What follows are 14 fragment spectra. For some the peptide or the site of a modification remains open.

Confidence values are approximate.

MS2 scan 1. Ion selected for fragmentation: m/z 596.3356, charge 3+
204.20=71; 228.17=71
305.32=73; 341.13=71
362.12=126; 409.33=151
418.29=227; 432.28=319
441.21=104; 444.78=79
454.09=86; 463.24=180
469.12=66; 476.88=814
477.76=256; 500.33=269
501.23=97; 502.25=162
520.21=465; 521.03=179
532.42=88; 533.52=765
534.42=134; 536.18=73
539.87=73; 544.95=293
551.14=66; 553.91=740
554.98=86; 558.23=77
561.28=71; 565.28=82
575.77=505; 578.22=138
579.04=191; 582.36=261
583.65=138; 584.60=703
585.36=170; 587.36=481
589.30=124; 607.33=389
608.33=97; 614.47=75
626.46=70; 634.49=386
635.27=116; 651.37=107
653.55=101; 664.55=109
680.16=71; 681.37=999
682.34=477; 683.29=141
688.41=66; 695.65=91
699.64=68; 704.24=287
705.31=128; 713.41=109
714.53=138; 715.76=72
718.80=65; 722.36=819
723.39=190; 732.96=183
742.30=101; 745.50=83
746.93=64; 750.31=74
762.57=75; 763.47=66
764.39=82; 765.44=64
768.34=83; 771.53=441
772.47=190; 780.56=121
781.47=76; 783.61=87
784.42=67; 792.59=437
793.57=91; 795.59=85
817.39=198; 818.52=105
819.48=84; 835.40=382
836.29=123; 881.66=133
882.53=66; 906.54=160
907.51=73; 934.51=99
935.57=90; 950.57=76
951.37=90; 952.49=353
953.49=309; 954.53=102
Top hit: INLQLVSLALDSGTGTGK
Match confidence: confident
Monoisotopic mass: 1785.9836 Da | Cleavages seen: 14 of 17 | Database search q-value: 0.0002 | Residues the ladder does not order: I1-N2, S7-L8, G17-K18
Assigned peaks:
- 204.20: y2
- 228.17: b2
- 305.32: y3
- 341.13: b3
- 362.12: y4
- 418.29: y9++
- 463.24: y5
- 469.12: b4
- 476.88: b9++
- 502.25: y6-H2O
- 520.21: y6
- 521.03: y6 13C
- 533.52: b10++
- 553.91: y12++
- 565.28: b5-NH3
- 582.36: b5
- 589.30: y7-H2O
- 607.33: y7
- 608.33: y7 13C
- 634.49: b12++
- 681.37: b6
- 682.34: b6 13C
- 713.41: b14++
- 722.36: y8
- 723.39: y8 13C
- 780.56: y16++
- 783.61: b16-H2O++
- 792.59: b16++
- 835.40: y9
- 836.29: y9 13C
- 906.54: y10
- 907.51: y10 13C
- 934.51: b9-H2O
- 952.49: b9

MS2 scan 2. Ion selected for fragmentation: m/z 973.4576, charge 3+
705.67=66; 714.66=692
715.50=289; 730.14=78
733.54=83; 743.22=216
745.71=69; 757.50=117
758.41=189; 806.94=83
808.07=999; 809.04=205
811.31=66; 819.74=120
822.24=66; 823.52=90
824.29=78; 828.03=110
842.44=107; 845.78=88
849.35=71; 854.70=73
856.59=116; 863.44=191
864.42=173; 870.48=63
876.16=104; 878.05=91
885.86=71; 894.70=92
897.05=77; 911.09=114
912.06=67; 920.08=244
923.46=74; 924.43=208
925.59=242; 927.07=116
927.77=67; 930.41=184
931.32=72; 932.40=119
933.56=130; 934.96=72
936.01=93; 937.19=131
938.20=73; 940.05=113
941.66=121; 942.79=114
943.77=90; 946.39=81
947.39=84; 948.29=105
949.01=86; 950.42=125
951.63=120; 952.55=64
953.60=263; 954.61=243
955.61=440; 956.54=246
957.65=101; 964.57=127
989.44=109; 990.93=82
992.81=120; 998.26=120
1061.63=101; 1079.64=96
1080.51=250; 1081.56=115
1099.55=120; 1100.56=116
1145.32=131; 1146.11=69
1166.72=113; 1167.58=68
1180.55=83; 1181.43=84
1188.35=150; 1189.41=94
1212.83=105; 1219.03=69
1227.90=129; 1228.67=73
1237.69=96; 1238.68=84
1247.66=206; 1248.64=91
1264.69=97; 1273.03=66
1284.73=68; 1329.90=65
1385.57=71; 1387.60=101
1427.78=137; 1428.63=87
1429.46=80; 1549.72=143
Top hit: LSPFGSHSDSPDSNPEALGVYMANALNK
Match confidence: confident
Monoisotopic mass: 2917.3552 Da | Cleavages seen: 10 of 27 | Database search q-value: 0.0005 | Residues the ladder does not order: L1-N14, P15-E16, G19-V20, N24-A25, N27-K28
Assigned peaks:
- 714.66: b14++
- 828.03: b16++
- 863.44: b17++
- 920.08: b18++
- 924.43: y8
- 1079.64: b21++
- 1080.51: y10
- 1081.56: y10 13C
- 1145.32: b22++
- 1180.55: b23++
- 1237.69: b24++ or y24++
- 1264.69: y12
- 1273.03: b25++
- 1329.90: b26++

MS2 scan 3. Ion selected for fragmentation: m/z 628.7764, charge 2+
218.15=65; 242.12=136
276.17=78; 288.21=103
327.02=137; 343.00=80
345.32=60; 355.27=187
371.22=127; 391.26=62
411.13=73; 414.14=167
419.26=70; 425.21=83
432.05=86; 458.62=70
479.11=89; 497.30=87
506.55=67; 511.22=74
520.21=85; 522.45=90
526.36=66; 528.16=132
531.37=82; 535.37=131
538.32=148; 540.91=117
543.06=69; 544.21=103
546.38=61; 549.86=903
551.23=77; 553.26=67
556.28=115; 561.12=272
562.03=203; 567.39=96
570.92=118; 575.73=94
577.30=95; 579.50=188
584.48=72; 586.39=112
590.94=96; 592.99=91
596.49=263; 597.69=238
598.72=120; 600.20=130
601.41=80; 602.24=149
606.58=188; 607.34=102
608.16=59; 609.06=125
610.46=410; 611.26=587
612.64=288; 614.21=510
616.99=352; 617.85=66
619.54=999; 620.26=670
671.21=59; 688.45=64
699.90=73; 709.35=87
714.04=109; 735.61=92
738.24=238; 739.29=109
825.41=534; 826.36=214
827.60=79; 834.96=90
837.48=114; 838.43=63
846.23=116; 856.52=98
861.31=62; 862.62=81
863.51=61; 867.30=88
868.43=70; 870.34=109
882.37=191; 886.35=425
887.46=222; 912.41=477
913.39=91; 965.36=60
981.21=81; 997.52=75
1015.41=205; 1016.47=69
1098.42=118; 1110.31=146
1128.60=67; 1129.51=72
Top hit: QQIDAYM[Oxidation]DEK
Match confidence: likely
Assigned peaks:
- 276.17: y2
- 391.26: y3
- 520.21: y4-H2O
- 538.32: y4 or b5-H2O
- 556.28: b5
- 619.54: parent-H2O++
- 870.34: y7-NH3
- 981.21: b8
- 1110.31: b9
- 1128.60: y9

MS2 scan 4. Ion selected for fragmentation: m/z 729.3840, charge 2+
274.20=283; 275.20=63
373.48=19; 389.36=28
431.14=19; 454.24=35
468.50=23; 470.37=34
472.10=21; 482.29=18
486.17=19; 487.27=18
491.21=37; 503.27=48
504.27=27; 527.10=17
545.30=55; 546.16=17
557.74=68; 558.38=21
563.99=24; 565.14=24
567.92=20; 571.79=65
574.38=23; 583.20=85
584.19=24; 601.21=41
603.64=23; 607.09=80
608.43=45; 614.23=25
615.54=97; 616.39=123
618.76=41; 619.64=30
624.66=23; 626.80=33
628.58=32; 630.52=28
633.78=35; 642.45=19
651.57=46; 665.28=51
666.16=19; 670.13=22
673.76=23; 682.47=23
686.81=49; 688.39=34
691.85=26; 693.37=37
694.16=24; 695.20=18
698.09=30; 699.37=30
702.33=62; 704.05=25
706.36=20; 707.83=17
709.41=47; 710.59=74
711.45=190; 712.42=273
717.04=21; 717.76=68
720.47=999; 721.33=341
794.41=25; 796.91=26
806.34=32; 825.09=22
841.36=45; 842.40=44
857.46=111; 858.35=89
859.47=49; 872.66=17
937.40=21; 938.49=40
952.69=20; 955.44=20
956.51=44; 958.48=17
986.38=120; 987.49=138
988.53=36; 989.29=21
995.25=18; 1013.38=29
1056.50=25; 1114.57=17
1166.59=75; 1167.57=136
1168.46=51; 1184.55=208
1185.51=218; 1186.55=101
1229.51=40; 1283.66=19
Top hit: EVDKEQLINDVR
Match confidence: confident
Monoisotopic mass: 1456.7522 Da | Cleavages seen: 7 of 11 | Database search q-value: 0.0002 | Residues the ladder does not order: E1-V2, D3-K4, Q6-L7, N9-D10
Assigned peaks:
- 274.20: y2
- 454.24: b4-H2O
- 503.27: y4
- 583.20: b5-H2O
- 601.21: b5
- 615.54: y10++
- 616.39: y5
- 711.45: y6-H2O or b6-H2O
- 712.42: y6-NH3
- 720.47: parent-H2O++
- 857.46: y7
- 937.40: b8-H2O
- 938.49: b8-NH3
- 955.44: b8
- 986.38: y8
- 1166.59: b10-H2O
- 1167.57: b10-NH3
- 1168.46: b10-NH3 13C
- 1184.55: b10
- 1283.66: b11

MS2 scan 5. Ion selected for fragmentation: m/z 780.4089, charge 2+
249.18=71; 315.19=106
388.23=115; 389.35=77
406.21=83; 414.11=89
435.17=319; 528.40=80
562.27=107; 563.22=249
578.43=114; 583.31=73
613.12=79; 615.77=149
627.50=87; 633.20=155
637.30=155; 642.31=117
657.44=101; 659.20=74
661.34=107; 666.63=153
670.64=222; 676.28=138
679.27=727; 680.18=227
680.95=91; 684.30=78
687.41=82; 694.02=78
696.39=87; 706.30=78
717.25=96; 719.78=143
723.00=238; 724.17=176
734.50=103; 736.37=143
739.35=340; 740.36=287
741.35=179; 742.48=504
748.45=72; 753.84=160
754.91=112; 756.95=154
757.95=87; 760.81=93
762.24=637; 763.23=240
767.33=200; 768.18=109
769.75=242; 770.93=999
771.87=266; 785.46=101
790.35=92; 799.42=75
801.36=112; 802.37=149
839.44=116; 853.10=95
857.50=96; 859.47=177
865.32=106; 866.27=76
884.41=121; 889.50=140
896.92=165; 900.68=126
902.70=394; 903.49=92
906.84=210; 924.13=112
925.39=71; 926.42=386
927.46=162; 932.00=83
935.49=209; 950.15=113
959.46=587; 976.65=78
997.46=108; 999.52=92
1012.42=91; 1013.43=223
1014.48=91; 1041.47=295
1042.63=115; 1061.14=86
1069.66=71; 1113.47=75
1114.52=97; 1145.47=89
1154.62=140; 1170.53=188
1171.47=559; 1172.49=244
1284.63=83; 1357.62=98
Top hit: IYELDSYLKPYR
Match confidence: probable
Monoisotopic mass: 1558.8031 Da | Cleavages seen: 8 of 11 | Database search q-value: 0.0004 | Residues the ladder does not order: I1-Y2, P10-R12
Assigned peaks:
- 249.18: a2
- 388.23: b3-H2O
- 406.21: b3
- 435.17: y3
- 563.22: y4
- 642.31: y10++
- 659.20: y5-NH3
- 676.28: y5
- 770.93: parent-H2O++
- 839.44: y6
- 884.41: b7
- 926.42: y7
- 927.46: y7 13C
- 997.46: b8
- 1041.47: y8
- 1042.63: y8 13C
- 1154.62: y9

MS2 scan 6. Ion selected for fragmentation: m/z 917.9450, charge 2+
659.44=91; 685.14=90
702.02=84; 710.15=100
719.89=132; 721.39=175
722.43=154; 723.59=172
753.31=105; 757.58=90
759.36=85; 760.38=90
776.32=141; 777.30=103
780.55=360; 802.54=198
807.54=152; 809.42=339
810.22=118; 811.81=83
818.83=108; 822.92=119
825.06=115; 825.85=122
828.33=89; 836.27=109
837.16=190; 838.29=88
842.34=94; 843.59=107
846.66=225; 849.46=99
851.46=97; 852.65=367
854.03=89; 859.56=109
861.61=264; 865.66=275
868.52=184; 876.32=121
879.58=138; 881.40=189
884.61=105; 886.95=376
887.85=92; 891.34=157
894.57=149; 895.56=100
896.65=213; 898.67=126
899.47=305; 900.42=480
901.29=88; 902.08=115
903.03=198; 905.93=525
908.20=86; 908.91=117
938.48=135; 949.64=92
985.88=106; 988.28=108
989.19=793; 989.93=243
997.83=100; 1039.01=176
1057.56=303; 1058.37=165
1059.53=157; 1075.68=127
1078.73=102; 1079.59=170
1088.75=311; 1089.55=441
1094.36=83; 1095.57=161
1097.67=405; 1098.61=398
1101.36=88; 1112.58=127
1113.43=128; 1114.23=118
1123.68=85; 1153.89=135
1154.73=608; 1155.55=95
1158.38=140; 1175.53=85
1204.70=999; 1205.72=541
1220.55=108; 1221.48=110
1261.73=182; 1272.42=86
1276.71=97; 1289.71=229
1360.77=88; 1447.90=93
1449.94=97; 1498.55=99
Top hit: SGGWSANSVQTTNAWIR
Match confidence: confident
Monoisotopic mass: 1833.8758 Da | Cleavages seen: 7 of 16 | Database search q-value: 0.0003 | Residues the ladder does not order: S1-W4, N7-S8, V9-Q10, N13-R17
Assigned peaks:
- 659.44: y5
- 760.38: y6
- 861.61: y7
- 1057.56: b11-H2O
- 1058.37: b11-H2O 13C
- 1075.68: b11
- 1088.75: y9
- 1289.71: y11
- 1360.77: y12
- 1447.90: y13

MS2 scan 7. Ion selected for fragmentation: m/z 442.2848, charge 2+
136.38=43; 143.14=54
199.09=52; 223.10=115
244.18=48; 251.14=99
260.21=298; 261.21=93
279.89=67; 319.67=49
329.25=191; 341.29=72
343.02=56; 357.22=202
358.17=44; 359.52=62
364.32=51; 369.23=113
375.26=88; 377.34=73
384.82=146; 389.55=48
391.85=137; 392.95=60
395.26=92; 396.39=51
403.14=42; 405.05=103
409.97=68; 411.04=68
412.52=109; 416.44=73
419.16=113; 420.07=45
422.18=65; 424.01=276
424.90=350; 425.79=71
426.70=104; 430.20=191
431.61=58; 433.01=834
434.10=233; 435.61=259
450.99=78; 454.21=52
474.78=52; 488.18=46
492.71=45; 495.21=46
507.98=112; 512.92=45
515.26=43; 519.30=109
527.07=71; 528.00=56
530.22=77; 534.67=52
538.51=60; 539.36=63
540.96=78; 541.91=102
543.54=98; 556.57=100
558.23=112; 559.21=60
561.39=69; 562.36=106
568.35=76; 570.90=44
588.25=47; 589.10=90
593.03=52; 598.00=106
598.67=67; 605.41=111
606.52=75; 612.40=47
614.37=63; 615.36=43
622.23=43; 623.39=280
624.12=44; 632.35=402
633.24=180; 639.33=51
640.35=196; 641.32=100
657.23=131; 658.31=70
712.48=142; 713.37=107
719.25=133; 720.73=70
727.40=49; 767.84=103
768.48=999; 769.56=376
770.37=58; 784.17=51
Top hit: VGLAVSLKP
Match confidence: confident
Monoisotopic mass: 882.5539 Da | Cleavages seen: 6 of 8 | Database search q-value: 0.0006 | Residues the ladder does not order: V1-G2, V5-S6
Assigned peaks:
- 244.18: y2
- 341.29: b4
- 357.22: y3
- 358.17: y3 13C
- 422.18: b5-H2O
- 433.01: parent-H2O++
- 614.37: y6
- 640.35: b7
- 641.32: b7 13C
- 727.40: y7
- 768.48: b8
- 769.56: b8 13C

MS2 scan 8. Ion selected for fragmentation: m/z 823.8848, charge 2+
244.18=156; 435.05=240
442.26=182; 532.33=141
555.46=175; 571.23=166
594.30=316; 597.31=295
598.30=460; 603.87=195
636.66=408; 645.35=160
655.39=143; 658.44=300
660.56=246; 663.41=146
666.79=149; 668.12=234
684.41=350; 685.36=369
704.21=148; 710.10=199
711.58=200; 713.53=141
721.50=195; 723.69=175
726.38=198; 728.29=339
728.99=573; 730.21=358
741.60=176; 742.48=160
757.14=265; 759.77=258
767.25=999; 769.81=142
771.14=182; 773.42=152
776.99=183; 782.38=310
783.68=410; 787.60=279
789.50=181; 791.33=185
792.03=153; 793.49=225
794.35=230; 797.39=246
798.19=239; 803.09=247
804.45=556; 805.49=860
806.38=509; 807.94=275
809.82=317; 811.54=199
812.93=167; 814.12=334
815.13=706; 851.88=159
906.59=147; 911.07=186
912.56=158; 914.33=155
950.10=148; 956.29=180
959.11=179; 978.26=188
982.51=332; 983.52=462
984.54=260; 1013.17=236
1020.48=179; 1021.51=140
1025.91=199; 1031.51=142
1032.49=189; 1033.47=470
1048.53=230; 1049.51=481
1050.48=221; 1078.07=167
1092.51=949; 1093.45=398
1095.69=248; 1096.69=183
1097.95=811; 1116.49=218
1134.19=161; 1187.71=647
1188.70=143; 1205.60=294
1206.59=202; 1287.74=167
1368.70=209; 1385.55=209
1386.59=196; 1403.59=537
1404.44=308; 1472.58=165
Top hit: DYYIGEM[Oxidation]DLSTVPK
Match confidence: confident
Monoisotopic mass: 1645.7545 Da | Cleavages seen: 6 of 13 | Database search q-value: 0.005 | Residues the ladder does not order: D1-Y2, G5-E6, M7-L9, S10-V12, P13-K14
Assigned peaks:
- 244.18: y2
- 442.26: b3
- 594.30: b5-H2O
- 815.13: parent-H2O++
- 906.59: y8
- 1092.51: y10
- 1093.45: y10 13C
- 1116.49: b9
- 1205.60: y11
- 1206.59: y11 13C
- 1368.70: y12
- 1385.55: b12-H2O
- 1386.59: b12-H2O 13C
- 1403.59: b12
- 1404.44: b12 13C

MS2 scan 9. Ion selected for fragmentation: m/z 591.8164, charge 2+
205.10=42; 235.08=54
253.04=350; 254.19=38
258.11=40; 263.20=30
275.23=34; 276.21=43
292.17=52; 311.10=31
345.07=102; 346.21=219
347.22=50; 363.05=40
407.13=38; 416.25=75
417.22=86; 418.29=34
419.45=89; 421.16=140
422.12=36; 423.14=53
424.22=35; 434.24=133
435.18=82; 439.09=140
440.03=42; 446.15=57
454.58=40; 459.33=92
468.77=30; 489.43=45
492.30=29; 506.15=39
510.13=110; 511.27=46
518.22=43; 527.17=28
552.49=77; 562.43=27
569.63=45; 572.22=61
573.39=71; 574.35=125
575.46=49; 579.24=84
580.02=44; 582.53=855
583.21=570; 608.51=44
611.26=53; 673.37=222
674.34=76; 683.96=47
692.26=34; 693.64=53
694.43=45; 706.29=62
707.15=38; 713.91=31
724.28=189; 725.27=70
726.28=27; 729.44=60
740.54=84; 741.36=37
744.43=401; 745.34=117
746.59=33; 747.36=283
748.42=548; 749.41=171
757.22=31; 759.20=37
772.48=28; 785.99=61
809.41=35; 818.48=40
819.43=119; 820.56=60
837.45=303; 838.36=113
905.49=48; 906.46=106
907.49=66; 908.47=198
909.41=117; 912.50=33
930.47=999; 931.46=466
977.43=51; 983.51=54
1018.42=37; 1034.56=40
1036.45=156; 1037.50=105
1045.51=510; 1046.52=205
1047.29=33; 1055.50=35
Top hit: HDWATLIAQK
Match confidence: confident
Monoisotopic mass: 1181.6193 Da | Cleavages seen: 9 of 9 | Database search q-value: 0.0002 | Residues the ladder does not order: none
Assigned peaks:
- 235.08: b2-H2O
- 253.04: b2
- 258.11: y2-NH3
- 275.23: y2
- 346.21: y3
- 421.16: b3-H2O
- 439.09: b3
- 440.03: b3 13C
- 459.33: y4
- 510.13: b4
- 511.27: b4 13C
- 582.53: parent-H2O++
- 611.26: b5
- 673.37: y6
- 674.34: y6 13C
- 706.29: b6-H2O
- 707.15: b6-H2O 13C
- 724.28: b6
- 725.27: b6 13C
- 744.43: y7
- 745.34: y7 13C
- 809.41: a7
- 819.43: b7-H2O
- 820.56: b7-H2O 13C
- 837.45: b7
- 838.36: b7 13C
- 908.47: b8
- 909.41: b8 13C
- 912.50: y8-H2O
- 930.47: y8
- 931.46: y8 13C
- 1018.42: b9-H2O
- 1036.45: b9
- 1037.50: b9 13C
- 1045.51: y9
- 1046.52: y9 13C

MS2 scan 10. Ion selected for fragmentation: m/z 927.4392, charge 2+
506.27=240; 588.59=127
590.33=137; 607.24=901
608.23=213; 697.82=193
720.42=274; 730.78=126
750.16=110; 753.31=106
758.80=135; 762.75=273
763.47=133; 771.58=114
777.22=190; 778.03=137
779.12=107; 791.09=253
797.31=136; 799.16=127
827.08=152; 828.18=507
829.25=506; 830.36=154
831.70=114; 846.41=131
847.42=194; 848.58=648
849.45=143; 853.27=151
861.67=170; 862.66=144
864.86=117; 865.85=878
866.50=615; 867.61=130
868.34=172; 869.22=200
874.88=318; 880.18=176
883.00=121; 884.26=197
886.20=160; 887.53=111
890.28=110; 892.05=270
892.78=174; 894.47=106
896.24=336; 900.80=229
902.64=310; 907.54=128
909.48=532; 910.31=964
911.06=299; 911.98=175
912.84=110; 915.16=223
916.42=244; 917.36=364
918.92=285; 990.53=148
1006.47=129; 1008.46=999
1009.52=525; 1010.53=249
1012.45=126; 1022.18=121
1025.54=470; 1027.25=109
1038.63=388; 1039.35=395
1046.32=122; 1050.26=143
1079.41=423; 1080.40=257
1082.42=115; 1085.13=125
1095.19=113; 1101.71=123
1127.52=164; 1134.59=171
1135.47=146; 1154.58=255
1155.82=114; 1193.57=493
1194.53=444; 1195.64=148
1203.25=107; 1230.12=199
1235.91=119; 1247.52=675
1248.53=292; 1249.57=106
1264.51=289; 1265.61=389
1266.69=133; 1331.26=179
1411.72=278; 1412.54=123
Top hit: EALEFANAC[Carbamidomethyl]GAITTTER
Match confidence: confident
Monoisotopic mass: 1852.8625 Da | Cleavages seen: 9 of 16 | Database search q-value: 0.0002 | Residues the ladder does not order: E1-E4, G10-A11, T14-R17
Assigned peaks:
- 506.27: y4
- 590.33: b5
- 607.24: y5
- 608.23: y5 13C
- 720.42: y6
- 846.41: b8
- 848.58: y8
- 849.45: y8 13C
- 1006.47: b9
- 1008.46: y9
- 1009.52: y9 13C
- 1079.41: y10
- 1080.40: y10 13C
- 1193.57: y11
- 1194.53: y11 13C
- 1247.52: b12
- 1248.53: b12 13C
- 1264.51: y12
- 1411.72: y13
- 1412.54: y13 13C

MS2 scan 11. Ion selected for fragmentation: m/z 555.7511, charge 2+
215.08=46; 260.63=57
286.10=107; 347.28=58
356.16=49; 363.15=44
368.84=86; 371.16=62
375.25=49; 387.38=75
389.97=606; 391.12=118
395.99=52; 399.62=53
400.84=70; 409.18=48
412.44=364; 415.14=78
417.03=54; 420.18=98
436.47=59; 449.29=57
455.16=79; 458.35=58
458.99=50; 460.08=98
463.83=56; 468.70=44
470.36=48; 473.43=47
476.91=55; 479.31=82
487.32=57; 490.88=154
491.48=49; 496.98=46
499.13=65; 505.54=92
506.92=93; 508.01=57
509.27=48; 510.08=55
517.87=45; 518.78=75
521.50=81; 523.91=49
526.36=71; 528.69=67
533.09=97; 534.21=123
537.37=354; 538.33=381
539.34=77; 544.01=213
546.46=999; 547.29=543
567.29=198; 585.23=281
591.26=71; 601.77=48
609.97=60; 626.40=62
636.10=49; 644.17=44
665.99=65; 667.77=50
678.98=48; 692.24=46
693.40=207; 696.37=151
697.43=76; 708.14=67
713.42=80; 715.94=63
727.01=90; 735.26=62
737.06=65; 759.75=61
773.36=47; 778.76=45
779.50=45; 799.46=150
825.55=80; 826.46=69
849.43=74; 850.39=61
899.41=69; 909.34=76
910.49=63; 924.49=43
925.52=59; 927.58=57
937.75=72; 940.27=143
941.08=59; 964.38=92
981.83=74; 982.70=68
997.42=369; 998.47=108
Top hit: IGDEEFGSEK
Match confidence: confident
Monoisotopic mass: 1109.4877 Da | Cleavages seen: 8 of 9 | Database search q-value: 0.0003 | Residues the ladder does not order: S8-E9
Assigned peaks:
- 286.10: b3
- 363.15: y3
- 415.14: b4
- 420.18: y4
- 546.46: parent-H2O++
- 567.29: y5
- 696.37: y6
- 697.43: y6 13C
- 940.27: y8
- 941.08: y8 13C
- 964.38: b9
- 997.42: y9
- 998.47: y9 13C

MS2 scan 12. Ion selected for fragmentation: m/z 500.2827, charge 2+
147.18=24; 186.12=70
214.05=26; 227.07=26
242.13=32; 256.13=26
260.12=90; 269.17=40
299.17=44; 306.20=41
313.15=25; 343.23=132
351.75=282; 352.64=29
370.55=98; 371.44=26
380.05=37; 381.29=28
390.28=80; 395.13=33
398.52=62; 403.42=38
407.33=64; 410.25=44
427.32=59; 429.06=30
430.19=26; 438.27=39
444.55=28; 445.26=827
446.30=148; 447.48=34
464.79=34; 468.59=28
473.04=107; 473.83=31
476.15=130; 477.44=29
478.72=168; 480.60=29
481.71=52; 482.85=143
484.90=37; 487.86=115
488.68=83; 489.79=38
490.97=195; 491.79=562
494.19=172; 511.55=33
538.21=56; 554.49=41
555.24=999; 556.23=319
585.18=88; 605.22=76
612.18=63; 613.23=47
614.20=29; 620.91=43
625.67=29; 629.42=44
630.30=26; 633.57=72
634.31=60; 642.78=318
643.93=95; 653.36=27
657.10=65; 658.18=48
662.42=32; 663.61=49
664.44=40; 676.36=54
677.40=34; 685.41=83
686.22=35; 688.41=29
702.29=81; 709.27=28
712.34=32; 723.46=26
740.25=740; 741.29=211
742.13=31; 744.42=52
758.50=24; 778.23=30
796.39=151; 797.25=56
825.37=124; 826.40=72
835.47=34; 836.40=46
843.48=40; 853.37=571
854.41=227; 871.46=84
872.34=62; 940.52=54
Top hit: RVSPDGQLK
Match confidence: confident
Monoisotopic mass: 998.5509 Da | Cleavages seen: 7 of 8 | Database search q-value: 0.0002 | Residues the ladder does not order: P4-D5
Assigned peaks:
- 147.18: y1
- 242.13: y2-H2O
- 256.13: b2
- 260.12: y2
- 343.23: b3
- 445.26: y4
- 446.30: y4 13C
- 538.21: b5-NH3
- 555.24: b5
- 556.23: b5 13C
- 612.18: b6
- 740.25: b7
- 741.29: b7 13C
- 744.42: y7
- 825.37: y8-H2O or a8
- 835.47: b8-H2O
- 836.40: b8-NH3
- 843.48: y8
- 853.37: b8
- 854.41: b8 13C

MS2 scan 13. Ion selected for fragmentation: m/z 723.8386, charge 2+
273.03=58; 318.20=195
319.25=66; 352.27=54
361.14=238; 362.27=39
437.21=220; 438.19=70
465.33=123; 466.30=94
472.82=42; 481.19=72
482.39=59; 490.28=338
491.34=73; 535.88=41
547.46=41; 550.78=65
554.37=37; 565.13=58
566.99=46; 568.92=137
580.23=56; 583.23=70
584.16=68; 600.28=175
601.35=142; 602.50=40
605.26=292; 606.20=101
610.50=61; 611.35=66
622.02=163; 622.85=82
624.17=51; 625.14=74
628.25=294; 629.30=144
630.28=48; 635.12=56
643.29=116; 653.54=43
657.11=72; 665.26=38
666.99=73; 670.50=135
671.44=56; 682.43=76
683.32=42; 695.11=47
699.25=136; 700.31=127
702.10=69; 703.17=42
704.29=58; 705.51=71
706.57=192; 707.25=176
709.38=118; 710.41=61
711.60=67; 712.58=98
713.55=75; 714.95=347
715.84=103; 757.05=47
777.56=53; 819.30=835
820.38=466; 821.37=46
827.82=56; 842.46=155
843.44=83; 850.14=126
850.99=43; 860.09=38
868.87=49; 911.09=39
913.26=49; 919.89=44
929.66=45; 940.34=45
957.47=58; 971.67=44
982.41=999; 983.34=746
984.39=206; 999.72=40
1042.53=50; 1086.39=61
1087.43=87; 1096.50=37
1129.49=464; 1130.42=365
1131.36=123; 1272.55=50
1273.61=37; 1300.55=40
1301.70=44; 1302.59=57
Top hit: FGLFYVDDEWR
Match confidence: confident
Monoisotopic mass: 1445.6616 Da | Cleavages seen: 8 of 10 | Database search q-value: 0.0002 | Residues the ladder does not order: F1-G2, V6-D7
Assigned peaks:
- 318.20: b3
- 361.14: y2
- 362.27: y2 13C
- 437.21: a4
- 465.33: b4
- 490.28: y3
- 491.34: y3 13C
- 600.28: a5
- 605.26: y4
- 606.20: y4 13C
- 622.02: y9++
- 628.25: b5
- 629.30: b5 13C
- 709.38: b6-H2O
- 710.41: b6-H2O 13C
- 714.95: parent-H2O++
- 819.30: y6
- 820.38: y6 13C
- 842.46: b7
- 843.44: b7 13C
- 957.47: b8
- 982.41: y7
- 983.34: y7 13C
- 1086.39: b9
- 1129.49: y8
- 1130.42: y8 13C
- 1272.55: b10
- 1273.61: b10 13C

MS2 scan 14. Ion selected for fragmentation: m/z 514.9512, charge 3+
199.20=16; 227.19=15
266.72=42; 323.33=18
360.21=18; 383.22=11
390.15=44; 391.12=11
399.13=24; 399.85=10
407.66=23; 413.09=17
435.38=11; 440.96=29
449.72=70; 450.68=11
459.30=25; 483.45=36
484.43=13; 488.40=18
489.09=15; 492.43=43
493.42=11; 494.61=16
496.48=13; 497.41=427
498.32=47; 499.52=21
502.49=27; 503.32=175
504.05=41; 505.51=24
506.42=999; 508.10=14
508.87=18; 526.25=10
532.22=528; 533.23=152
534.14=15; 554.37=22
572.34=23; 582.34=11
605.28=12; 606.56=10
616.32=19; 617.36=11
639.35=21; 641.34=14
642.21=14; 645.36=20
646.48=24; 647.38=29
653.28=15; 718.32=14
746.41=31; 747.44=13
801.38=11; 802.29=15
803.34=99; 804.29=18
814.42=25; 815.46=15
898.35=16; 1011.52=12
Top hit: RPTLGGSQTLPYPR
Match confidence: probable
Monoisotopic mass: 1541.8314 Da | Cleavages seen: 3 of 13 | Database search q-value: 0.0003 | Residues the ladder does not order: R1-Q8, P11-R14
Assigned peaks:
- 266.72: y4++
- 399.13: b8++
- 449.72: b9++
- 497.41: b10-H2O++ or a5
- 506.42: b10++
- 532.22: y4
- 533.23: y4 13C
- 554.37: a6
- 746.41: y6
- 747.44: y6 13C

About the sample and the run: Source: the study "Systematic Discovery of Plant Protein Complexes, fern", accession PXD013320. The biological material was derived from Ceratopteris richardii. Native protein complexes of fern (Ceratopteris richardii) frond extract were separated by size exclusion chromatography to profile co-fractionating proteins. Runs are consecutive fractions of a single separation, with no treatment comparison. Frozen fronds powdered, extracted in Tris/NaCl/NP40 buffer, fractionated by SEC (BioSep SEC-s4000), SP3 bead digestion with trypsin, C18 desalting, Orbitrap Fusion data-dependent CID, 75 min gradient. The enzyme used for digestion was trypsin. Instrument for these spectra: Orbitrap Fusion. Expect fragment mass errors of up to 0.5 m/z.